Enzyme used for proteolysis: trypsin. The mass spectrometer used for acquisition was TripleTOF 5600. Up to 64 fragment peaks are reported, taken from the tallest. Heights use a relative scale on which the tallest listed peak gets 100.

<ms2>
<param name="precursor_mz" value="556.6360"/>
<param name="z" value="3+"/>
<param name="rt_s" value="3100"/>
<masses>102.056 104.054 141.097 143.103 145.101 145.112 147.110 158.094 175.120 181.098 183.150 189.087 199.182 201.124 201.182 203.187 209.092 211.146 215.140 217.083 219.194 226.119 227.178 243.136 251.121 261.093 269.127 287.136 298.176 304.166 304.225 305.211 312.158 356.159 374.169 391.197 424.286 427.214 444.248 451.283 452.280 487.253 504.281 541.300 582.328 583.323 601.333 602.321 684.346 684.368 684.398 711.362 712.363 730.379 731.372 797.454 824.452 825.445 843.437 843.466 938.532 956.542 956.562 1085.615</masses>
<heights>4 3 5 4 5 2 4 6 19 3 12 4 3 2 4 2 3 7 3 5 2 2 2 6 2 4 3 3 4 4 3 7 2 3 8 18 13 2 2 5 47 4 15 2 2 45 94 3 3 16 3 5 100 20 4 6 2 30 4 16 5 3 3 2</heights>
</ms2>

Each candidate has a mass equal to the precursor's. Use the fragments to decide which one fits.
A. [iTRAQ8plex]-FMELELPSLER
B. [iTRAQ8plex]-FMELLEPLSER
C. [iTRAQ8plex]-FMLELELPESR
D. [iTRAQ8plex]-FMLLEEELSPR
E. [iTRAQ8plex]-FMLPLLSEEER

Candidate B, [iTRAQ8plex]-FMELLEPLSER.

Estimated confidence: 0.99
Fragment assignments: immonium E (102.056), immonium M (104.054), y1-NH3 (158.094), y1 (175.120), PL-CO internal (183.150), SE-CO internal (189.087), LL-CO internal (199.182), LS internal (201.124), PL internal (211.146), EL-CO internal (215.140), SE internal (217.083), LL internal (227.178), EL internal (243.136), ME internal (261.093), y2-NH3 (287.136), PLS internal (298.176), y2 (304.166), y3-NH3 (374.169), y3 (391.197), a1 (424.286), b1 (452.280), y4-NH3 (487.253), y4 (504.281), b2 (583.323), y5 (601.333), a3 (684.368), b3 (712.363), y6 (730.379), a4 (797.454), b4 (825.445), y7 (843.466), b5 (938.532), y8 (956.542)